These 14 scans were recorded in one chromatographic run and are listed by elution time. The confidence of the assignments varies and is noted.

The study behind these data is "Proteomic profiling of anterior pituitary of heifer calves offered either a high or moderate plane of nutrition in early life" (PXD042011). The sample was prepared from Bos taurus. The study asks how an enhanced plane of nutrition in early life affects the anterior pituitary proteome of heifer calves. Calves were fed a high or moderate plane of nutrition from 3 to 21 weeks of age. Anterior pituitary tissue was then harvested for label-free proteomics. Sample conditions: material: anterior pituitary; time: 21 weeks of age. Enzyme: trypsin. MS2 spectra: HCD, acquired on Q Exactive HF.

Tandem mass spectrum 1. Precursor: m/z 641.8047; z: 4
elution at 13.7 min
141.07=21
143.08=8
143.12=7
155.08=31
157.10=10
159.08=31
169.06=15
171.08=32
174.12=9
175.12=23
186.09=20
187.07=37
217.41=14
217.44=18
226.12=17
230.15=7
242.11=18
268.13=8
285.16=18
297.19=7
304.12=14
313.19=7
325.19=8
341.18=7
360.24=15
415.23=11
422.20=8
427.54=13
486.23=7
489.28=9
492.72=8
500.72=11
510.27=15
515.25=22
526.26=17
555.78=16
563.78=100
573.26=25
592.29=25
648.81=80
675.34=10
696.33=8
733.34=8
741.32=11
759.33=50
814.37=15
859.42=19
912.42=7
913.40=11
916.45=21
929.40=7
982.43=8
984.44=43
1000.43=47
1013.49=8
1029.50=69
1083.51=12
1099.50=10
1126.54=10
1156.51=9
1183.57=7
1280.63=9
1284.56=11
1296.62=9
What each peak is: 175.12 -> y1 +R; 360.24 -> y3 +GK; 489.28 -> y4 +E; 675.34 -> y6 +GE; 859.42 -> y8 +PS; 916.45 -> y9 +G; 1029.50 -> y10 +P(ox); 515.25 -> y10^2+; 1126.54 -> y11 +P; 563.78 -> y11^2+; 1183.57 -> y12 +G; 592.29 -> y12^2+; 1296.62 -> y13 +P(ox); 648.81 -> y13^2+; 187.07 -> b2 +GE; 573.26 -> b6; 759.33 -> b8 +GE; 913.40 -> b10 +PG; 984.44 -> b11 +A; 492.72 -> b11^2+; 1083.51 -> b12 +V; 169.06 -> b2-H2O; 741.32 -> b8-H2O; 159.08 -> a2; 143.08 -> P(ox)G-CO internal; 155.08 -> PG internal; 157.10 -> VG internal; 171.08 -> P(ox)G internal; 186.09 -> GQ internal; 226.12 -> PGA internal; 242.11 -> QP(ox) internal; 268.13 -> P(ox)GP internal; 285.16 -> VGQ internal; 325.19 -> PGAV internal; 510.27 -> PGAVGQ internal
Assignment: GESGNKGEPGAVGQP(ox)GPP(ox)GPSGEEGKR
ID confidence: low, 50%
Also possible: GESGNKGEP(ox)GAVGQPGPP(ox)GPSGEEGKR (very low, 20%); anything else (very low, 30%)

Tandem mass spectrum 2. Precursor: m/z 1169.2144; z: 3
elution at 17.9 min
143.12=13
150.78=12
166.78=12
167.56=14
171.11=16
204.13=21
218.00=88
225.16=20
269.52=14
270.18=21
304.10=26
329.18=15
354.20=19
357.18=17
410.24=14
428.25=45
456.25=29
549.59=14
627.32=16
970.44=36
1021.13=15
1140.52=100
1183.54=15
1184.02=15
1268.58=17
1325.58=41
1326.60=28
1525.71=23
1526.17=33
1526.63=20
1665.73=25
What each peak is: 204.13 -> y2 +GK; 970.44 -> y10; 1140.52 -> y12 +P(ox)G; 1268.58 -> y13 +Q; 1325.58 -> y14 +G; 1184.02 -> y25^2+; 1525.71 -> y33^2+; 171.11 -> b2 +GL; 270.18 -> b3 +V; 456.25 -> b5 +GE; 1183.54 -> b26^2+; 143.12 -> a2; 428.25 -> a5
Assignment: GLVGEP(ox)GP(ox)AGSKGESGNKGEP(ox)GAVGQP(ox)GPP(ox)GPSGEEGK
ID confidence: very low, 35%
Also possible: anything else (medium, 65%)

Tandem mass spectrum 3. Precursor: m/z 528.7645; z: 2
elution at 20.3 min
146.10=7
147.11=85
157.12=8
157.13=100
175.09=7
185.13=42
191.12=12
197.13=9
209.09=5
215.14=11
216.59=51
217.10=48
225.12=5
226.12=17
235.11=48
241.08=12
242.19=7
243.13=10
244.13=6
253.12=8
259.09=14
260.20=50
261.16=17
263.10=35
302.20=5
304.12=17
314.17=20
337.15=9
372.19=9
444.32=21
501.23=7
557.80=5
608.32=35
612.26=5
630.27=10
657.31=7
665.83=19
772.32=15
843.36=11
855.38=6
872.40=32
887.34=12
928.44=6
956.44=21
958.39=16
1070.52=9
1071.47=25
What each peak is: 147.11 -> y1 +K; 261.16 -> y2 +N; 372.19 -> y3 +E(-h2o); 501.23 -> y4 +E; 630.27 -> y5 +E; 872.40 -> y7 +EI; 185.13 -> b2 +AI; 314.17 -> b3 +E; 244.13 -> y2-NH3; 612.26 -> y5-H2O; 855.38 -> y7-NH3; 157.13 -> a2
Assignment: AIEIEEE(-h2o)NK
ID confidence: medium, 80%
Also possible: AIEIEE(-h2o)ENK (very low, 5%); anything else (very low, 15%)

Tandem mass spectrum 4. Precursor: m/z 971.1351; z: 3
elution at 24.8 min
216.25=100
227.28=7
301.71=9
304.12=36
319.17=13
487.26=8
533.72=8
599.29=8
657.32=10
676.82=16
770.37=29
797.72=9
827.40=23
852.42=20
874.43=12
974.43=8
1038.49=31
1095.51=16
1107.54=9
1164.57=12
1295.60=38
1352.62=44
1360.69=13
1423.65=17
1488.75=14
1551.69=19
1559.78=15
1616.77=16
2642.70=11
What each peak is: 319.17 -> y3 +GSR; 487.26 -> y5 +PA; 657.32 -> y7 +P(ox)G; 770.37 -> y8 +P(ox); 827.40 -> y9 +G; 1038.49 -> y11 +PN; 1095.51 -> y12 +G; 1295.60 -> y14 +P(ox)S; 1352.62 -> y15 +G; 676.82 -> y15^2+; 1423.65 -> y16 +A; 1551.69 -> y18 +GA; 874.43 -> y20^2+ +PV; 852.42 -> b9; 1107.54 -> b12 +GPT; 1164.57 -> b13 +G; 1360.69 -> b15 +PV; 1488.75 -> b17 +GA; 1559.78 -> b18 +A; 1616.77 -> b19 +G
Assignment: GPKGENGP(ox)VGPTGPVGAAGP(ox)SGPNGP(ox)P(ox)GPAGSR
ID confidence: very low, 20%
Also possible: GP(ox)KGENGPVGPTGPVGAAGP(ox)SGPNGP(ox)P(ox)GPAGSR (very low, 15%); anything else (medium, 65%)

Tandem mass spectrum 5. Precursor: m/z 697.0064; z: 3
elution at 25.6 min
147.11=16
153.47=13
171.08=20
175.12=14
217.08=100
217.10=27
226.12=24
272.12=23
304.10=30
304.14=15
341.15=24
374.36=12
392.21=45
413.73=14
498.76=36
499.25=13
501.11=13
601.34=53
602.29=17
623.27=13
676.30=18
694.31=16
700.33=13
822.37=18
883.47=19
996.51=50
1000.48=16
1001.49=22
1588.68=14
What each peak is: 175.12 -> y1 +R; 601.34 -> y6; 413.73 -> y8^2+ +PQ; 883.47 -> y9 +G; 996.51 -> y10 +P(ox); 498.76 -> y10^2+; 226.12 -> b3 +GAP; 623.27 -> b8; 694.31 -> b9 +A; 822.37 -> b11 +GA; 676.30 -> b9-H2O; 272.12 -> P(ox)GT internal; 341.15 -> PGAD internal
Assignment: GAPGADGPAGAP(ox)GTP(ox)GPQGIAGQR
ID confidence: low, 40%
Also possible: anything else (low, 60%)

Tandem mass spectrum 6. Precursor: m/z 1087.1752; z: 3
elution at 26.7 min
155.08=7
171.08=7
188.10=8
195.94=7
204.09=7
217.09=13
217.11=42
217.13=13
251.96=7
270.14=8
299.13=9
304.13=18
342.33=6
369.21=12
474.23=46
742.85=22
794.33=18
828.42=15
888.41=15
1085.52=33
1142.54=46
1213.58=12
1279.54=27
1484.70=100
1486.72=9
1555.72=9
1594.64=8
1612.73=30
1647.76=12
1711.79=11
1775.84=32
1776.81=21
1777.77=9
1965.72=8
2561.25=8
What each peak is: 474.23 -> y4; 828.42 -> y8; 1085.52 -> y11 +P(ox)SG; 1142.54 -> y12 +G; 1213.58 -> y13 +A; 1484.70 -> y16 +P(ox)GT; 742.85 -> y16^2+; 1555.72 -> y17 +A; 1612.73 -> y18 +G; 1711.79 -> y19 +V; 155.08 -> b2 +GP; 299.13 -> b4 +SG; 794.33 -> b9; 1279.54 -> b14; 1647.76 -> b18; 1775.84 -> b20 +GA; 888.41 -> b20^2+; 171.08 -> GP(ox) internal; 270.14 -> P(ox)GV internal; 369.21 -> P(ox)GVV internal
Assignment: GPSGP(ox)P(ox)GPDGNKGEP(ox)GVVGAP(ox)GTAGP(ox)SGPSGLP(ox)GER
ID confidence: very low, 15%
Also possible: GPSGPP(ox)GP(ox)DGNKGEP(ox)GVVGAP(ox)GTAGP(ox)SGPSGLP(ox)GER (very low, 15%); anything else (medium, 70%)

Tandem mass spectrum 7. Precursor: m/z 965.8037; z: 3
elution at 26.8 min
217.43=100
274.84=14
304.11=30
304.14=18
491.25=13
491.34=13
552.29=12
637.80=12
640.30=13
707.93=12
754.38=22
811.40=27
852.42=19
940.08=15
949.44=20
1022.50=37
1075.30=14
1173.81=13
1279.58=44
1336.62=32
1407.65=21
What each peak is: 754.38 -> y8; 811.40 -> y9 +G; 1022.50 -> y11 +PN; 1279.58 -> y14 +P(ox)SG; 1336.62 -> y15 +G; 1407.65 -> y16 +A; 640.30 -> b7; 852.42 -> b9 +P(ox)V
Assignment: GPKGENGP(ox)VGPTGPVGAAGP(ox)SGPNGPP(ox)GPAGSR
ID confidence: very low, 20%
Also possible: GP(ox)KGENGPVGPTGPVGAAGP(ox)SGPNGPP(ox)GPAGSR (very low, 5%); anything else (medium, 75%)

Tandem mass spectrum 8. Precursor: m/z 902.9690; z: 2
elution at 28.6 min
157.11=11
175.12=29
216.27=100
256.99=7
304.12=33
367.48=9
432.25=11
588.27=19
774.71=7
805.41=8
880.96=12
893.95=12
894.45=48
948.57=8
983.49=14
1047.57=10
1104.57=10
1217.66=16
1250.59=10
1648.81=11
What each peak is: 175.12 -> y1 +R; 1047.57 -> y11; 1104.57 -> y12 +G; 1217.66 -> y13 +I; 1648.81 -> y18; 588.27 -> b6; 983.49 -> b11; 1250.59 -> b14 +PP(ox)G; 157.11 -> y1-H2O; 805.41 -> y8-NH3; 893.95 -> parent-H2O^2+; 894.45 -> parent-NH3^2+
Assignment: RGSTGEIGPAGPP(ox)GPP(ox)GLR
ID confidence: very low, 35%
Also possible: anything else (medium, 65%)

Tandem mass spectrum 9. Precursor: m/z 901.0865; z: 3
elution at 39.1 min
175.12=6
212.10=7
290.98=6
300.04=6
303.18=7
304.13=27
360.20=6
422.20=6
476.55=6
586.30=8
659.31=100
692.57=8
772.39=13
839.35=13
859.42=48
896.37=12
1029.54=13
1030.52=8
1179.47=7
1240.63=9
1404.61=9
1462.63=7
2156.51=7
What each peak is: 175.12 -> y1 +R; 360.20 -> y3 +QG; 659.31 -> y6 +P(ox)GE; 772.39 -> y7 +I; 859.42 -> y8 +S; 1029.54 -> y10 +GL; 1240.63 -> y12 +PN; 839.35 -> b9; 896.37 -> b10 +G; 1179.47 -> b13 +P(ox)P(ox)G; 1404.61 -> b15 +PQ; 212.10 -> PN internal
Assignment: GDTGPP(ox)GP(ox)QGP(ox)P(ox)GPQGPNGLSIP(ox)GEQGR
ID confidence: very low, 10%
Also possible: GDTGPP(ox)GP(ox)QGPP(ox)GP(ox)QGPNGLSIP(ox)GEQGR (very low, 10%); GDTGP(ox)P(ox)GPQGP(ox)P(ox)GPQGPNGLSIP(ox)GEQGR (very low, 10%); GDTGP(ox)P(ox)GPQGPP(ox)GP(ox)QGPNGLSIP(ox)GEQGR (very low, 10%); anything else (low, 60%)

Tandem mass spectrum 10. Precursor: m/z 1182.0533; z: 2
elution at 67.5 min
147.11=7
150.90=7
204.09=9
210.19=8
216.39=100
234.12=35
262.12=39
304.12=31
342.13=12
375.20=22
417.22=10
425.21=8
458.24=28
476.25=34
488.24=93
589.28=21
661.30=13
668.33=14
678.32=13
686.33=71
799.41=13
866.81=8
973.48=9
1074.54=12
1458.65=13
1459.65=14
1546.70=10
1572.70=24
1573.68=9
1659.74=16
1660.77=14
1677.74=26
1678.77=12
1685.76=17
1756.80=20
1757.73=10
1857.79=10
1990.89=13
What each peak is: 147.11 -> y1 +K; 488.24 -> y4 +PED; 589.28 -> y5 +T; 686.33 -> y6 +P; 799.41 -> y7 +L; 973.48 -> y9 +SS; 1074.54 -> y10 +T; 1458.65 -> y13 +SC(cam)H; 1572.70 -> y14 +N; 1685.76 -> y15 +L; 1756.80 -> y16 +A; 262.12 -> b2 +(cam)-GF; 375.20 -> b3 +I; 476.25 -> b4 +T; 678.32 -> b6 +MA; 668.33 -> y6-H2O; 458.24 -> b4-H2O; 1459.65 -> b13-H2O; 1546.70 -> b14-H2O; 1659.74 -> b15-H2O; 1660.77 -> b15-NH3; 234.12 -> a2; 342.13 -> PED internal; 417.22 -> ITMA internal
Assignment: (cam)-GFITMALNSC(cam)HTSSLPTPEDK
ID confidence: medium, 65%
Also possible: anything else (very low, 35%)

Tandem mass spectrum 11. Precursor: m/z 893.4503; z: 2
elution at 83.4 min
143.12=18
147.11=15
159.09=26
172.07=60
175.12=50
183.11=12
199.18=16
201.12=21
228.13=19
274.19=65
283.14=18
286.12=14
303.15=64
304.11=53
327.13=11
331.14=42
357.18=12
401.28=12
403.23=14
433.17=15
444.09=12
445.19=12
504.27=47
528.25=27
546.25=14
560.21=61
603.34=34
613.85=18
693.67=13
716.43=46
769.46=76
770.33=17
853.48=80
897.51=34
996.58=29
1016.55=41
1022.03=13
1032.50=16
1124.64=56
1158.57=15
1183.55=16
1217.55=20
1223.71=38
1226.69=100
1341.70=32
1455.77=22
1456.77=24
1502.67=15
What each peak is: 175.12 -> y1 +R; 274.19 -> y2 +V; 403.23 -> y3 +E; 504.27 -> y4 +T; 603.34 -> y5 +V; 716.43 -> y6 +L; 853.48 -> y7 +H; 1016.55 -> y8 +Y; 1226.69 -> y10 +PL; 613.85 -> y10^2+; 1341.70 -> y11 +D; 1455.77 -> y12 +N; 331.14 -> b2 +(cam)-SW; 445.19 -> b3 +N; 560.21 -> b4 +D; 770.33 -> b6 +PL; 1183.55 -> b9 +YHL; 303.15 -> a2; 183.11 -> VT-H2O internal; 201.12 -> VT internal; 327.13 -> NDP internal; 159.09 -> Imm-W; 1456.77 -> y12 isotope
Assignment: (cam)-SWNDPLYHLVTEVR
ID confidence: medium, 70%
Also possible: anything else (very low, 30%)

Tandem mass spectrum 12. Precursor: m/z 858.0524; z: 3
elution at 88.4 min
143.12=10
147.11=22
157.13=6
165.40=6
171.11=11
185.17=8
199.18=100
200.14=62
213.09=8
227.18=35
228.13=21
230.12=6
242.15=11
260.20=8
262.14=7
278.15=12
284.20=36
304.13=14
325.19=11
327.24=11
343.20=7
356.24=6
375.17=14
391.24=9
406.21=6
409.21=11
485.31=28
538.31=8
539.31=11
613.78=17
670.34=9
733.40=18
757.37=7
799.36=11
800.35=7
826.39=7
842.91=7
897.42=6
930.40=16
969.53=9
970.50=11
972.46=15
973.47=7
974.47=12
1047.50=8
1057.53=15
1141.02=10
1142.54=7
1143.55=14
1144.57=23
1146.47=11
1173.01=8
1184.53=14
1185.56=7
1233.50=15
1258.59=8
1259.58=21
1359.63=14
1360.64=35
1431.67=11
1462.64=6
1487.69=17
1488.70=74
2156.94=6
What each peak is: 147.11 -> y1 +K; 262.14 -> y2 +D; 409.21 -> y3 +F; 799.36 -> y6 +FNE; 930.40 -> y7 +M; 1146.47 -> y9 +SE; 1233.50 -> y10 +S; 1173.01 -> y19^2+; 228.13 -> b2 +(cam)-AV; 375.17 -> b3 +M(ox); 974.47 -> b8; 613.78 -> b10^2+ +HD; 757.37 -> b13^2+ +LSS; 1141.02 -> y19-CH4SO^2+; 200.14 -> a2
Assignment: (cam)-AVM(ox)VSHYIHDLSSEMFNEFDK
ID confidence: medium, 65%
Also possible: anything else (very low, 35%)

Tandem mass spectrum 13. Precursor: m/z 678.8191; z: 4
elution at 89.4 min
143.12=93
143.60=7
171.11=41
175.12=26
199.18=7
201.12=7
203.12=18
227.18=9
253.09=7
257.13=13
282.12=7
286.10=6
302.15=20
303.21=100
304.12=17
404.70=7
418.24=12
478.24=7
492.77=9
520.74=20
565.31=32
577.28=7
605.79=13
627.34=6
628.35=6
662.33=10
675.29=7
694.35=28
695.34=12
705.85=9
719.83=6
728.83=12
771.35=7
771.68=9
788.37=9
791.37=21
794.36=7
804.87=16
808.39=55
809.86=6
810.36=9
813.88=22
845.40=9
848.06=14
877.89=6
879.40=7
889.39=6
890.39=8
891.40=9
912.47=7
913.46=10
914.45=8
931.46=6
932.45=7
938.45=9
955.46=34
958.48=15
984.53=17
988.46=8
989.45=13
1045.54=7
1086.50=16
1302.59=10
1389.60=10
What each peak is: 175.12 -> y1 +R; 303.21 -> y2 +K; 418.24 -> y3 +D; 565.31 -> y4 +F; 694.35 -> y5 +E; 808.39 -> y6 +N; 404.70 -> y6^2+; 955.46 -> y7 +F; 478.24 -> y7^2+; 1086.50 -> y8 +M; 1302.59 -> y10 +SE; 1389.60 -> y11 +S; 877.89 -> y14^2+ +HDL; 771.35 -> y18^3+; 848.06 -> y20^3+ +MV; 171.11 -> b2 +AV; 302.15 -> b3 +M; 845.40 -> b7; 958.48 -> b8 +I; 605.79 -> b10^2+ +HD; 662.33 -> b11^2+ +L; 705.85 -> b12^2+ +S; 813.88 -> b14^2+ +SE; 879.40 -> b15^2+ +M; 143.60 -> y2-NH3^2+; 791.37 -> y6-NH3; 938.45 -> y7-NH3; 804.87 -> b14-H2O^2+; 143.12 -> a2; 201.12 -> LS internal; 253.09 -> HD internal; 282.12 -> SH(cam) internal
Assignment: AVMVSH(cam)YIHDLSSEMFNEFDKR
ID confidence: medium, 65%
Also possible: anything else (very low, 35%)

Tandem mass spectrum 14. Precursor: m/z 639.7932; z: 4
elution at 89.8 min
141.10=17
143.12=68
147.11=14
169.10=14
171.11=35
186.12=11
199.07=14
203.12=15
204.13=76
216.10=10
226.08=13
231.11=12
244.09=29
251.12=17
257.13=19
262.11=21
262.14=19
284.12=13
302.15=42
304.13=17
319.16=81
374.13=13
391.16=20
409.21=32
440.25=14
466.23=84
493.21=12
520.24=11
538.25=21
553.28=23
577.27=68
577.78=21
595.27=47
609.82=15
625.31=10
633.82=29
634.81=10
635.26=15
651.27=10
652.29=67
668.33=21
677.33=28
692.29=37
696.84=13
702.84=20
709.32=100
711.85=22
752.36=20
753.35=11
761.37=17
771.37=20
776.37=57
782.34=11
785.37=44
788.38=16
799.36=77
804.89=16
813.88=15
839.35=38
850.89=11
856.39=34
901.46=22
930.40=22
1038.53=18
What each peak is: 204.13 -> y1 +K(cam); 319.16 -> y2 +D; 466.23 -> y3 +F; 595.27 -> y4 +E; 709.32 -> y5 +N; 856.39 -> y6 +F; 171.11 -> b2 +AV; 302.15 -> b3 +M; 625.31 -> b6 +VSH; 788.38 -> b7 +Y; 901.46 -> b8 +I; 1038.53 -> b9 +H; 577.27 -> b10^2+ +D; 633.82 -> b11^2+ +L; 677.33 -> b12^2+ +S; 785.37 -> b14^2+ +SE; 850.89 -> b15^2+ +M; 186.12 -> y1-H2O; 692.29 -> y5-NH3; 839.35 -> y6-NH3; 668.33 -> b12-H2O^2+; 711.85 -> b13-H2O^2+; 776.37 -> b14-H2O^2+; 143.12 -> a2; 203.12 -> VM-CO internal; 216.10 -> NE-CO internal; 226.08 -> NE-H2O internal; 231.11 -> VM internal; 244.09 -> NE internal; 391.16 -> FNE internal
Assignment: AVMVSHYIHDLSSEMFNEFDK(cam)
ID confidence: low, 40%
Also possible: AVMVSHYIHDLSSE(cam)MFNEFDK (very low, 25%); anything else (very low, 35%)